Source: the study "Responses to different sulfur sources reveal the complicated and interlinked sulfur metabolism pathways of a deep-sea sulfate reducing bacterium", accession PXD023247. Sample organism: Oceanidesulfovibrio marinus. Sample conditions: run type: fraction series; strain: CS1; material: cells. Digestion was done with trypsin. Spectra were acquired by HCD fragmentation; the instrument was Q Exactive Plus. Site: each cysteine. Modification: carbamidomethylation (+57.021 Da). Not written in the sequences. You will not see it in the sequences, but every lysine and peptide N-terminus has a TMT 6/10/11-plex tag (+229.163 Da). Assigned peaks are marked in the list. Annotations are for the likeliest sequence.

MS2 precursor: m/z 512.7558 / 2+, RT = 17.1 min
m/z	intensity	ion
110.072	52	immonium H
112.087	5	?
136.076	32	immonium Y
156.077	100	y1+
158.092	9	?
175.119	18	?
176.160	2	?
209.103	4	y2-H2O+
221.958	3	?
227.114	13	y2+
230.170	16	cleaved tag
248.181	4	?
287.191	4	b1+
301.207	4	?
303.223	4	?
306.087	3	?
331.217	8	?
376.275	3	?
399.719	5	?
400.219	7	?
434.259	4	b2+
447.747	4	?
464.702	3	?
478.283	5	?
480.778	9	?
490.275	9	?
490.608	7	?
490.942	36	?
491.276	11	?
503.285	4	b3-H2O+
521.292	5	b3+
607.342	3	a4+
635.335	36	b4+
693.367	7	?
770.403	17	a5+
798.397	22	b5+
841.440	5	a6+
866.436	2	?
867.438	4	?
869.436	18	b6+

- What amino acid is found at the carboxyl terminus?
  H (histidine).

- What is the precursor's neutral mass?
  With 1.00728 as the proton mass, (m/z − 1.00728) × 2 = 1023.497 Da.

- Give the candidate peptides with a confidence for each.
  1. GFSNYAH [0.99]

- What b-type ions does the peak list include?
  b1, b2, b3, b4, b5 and b6.

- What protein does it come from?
  Phosphate starvation-inducible protein PhoH (DQK91_19915, A0A6P1ZCR4), residues 369 to 375.

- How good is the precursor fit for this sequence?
  The calculated m/z is 512.7561, so the error is -0.6 ppm.

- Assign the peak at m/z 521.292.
  At m/z 521.292 the ion is b3+, which denotes the first 3 residues (GFS), charge 1+.